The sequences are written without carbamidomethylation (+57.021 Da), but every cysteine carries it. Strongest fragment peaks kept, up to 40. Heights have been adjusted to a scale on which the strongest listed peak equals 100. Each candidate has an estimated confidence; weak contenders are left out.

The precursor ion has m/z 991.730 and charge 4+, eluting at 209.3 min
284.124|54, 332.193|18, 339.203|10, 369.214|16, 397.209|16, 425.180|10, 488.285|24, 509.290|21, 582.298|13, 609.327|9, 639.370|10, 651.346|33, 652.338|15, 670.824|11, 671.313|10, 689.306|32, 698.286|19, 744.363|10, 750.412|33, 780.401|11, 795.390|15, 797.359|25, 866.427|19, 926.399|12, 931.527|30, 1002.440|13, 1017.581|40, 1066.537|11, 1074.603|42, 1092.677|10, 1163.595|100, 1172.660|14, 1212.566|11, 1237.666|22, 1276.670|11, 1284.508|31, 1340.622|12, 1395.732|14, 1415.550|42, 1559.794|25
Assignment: YMGSHIPESPLQFYVN(+0.98)YPNSGSVSAYGPGLVYGVANK (prob. 35%); else YMGSHIPESPLQFYVNYPN(+0.98)SGSVSAYGPGLVYGVANK (prob. 30%); else YMGSHIPESPLQFYVNYPNSGSVSAYGPGLVYGVANK picked at isotope +1 (prob. 25%)
Protein match: Filamin-B (FLNB, O75369)
Protein positions: 1802-1838
Organism: Homo sapiens
Neutral mass: 3962.891 Da
Fragment matches, taking the likeliest candidate:
y3 332.193
y5 488.285
y6 651.346
y7 750.412
y10 1017.581
y10^2+ 509.290
y11 1074.603
y12 1237.666
y14 1395.732
b6 689.306
b9 1002.440
b11 1212.566
b12 1340.622
b12^2+ 670.824
b13^2+ 744.363
b15-18^2+ 866.427
int. PLQ 339.203

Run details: Organism: Homo sapiens. Recorded for this sample: material: colon mucosa biopsy (sigmoid); clinical group: healthy control; method: nanoLC C18, Q Exactive Plus, positive DDA, label-free. The peptides result from digestion with trypsin. Frag. method: HCD.